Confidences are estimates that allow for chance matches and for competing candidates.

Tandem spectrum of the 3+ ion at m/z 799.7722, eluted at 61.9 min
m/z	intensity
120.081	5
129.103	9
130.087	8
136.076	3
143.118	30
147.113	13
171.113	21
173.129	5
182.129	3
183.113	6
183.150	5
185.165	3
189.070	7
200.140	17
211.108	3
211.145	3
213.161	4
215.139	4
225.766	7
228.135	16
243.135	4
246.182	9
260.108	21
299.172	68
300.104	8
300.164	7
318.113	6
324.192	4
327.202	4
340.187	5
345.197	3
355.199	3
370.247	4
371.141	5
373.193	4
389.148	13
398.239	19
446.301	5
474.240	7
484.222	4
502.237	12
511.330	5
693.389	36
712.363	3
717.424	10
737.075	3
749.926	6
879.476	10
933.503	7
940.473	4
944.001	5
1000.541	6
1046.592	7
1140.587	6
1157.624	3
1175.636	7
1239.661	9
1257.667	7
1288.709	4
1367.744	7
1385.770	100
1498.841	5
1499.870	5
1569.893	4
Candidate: AVQVLEGMAIPIELTDRDSLVK
Assignment confidence: very high
Monoisotopic mass: 2396.2985 Da | Mass error: -1.6 ppm | Intensity explained: 82% | Order not fixed by the main ion series: A1-V2, G7-M8, T15-D16, R17-D18, S19-L20
Matched peaks:
  129.103 y1-H2O
  130.087 y1-NH3
  143.118 a2
  147.113 y1
  171.113 b2
  183.150 int. IP-CO
  185.165 int. VL-CO
  189.070 int. GM
  200.140 int. VQ-CO
  211.145 int. IP
  213.161 int. VL
  215.139 y4-NH3^2+
  228.135 int. VQ
  243.135 int. LE
  246.182 y2
  260.108 int. GMA
  299.172 b3
  300.104 int. EGM-H2O
  318.113 int. EGM
  327.202 int. VQV
  340.187 int. PIE
  370.247 a4
  373.193 int. GMAI
  389.148 int. EGMA
  398.239 b4
  446.301 y4
  511.330 b5
  693.389 y12^2+
  717.424 y6
  749.926 y13^2+
  879.476 y16^2+
  933.503 y8
  944.001 y17^2+
  1000.541 y18^2+
  1046.592 y9
  1157.624 y10-H2O
  1175.636 y10
  1288.709 y11
  1367.744 y12-H2O
  1385.770 y12
  1498.841 y13
  1569.893 y14

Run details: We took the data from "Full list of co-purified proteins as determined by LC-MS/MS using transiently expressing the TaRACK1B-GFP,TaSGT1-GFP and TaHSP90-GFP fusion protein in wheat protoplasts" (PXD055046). Sampled organism(s): Triticum aestivum. Sample conditions: material: protoplasts; genotype: transient expression of TaSGT1-GFP; treatment: bait TaSGT1-GFP; time: 16 h after transfection; extract: immunoprecipitation eluate. The protein sample was treated with trypsin for digestion. Precursors were fragmented using HCD.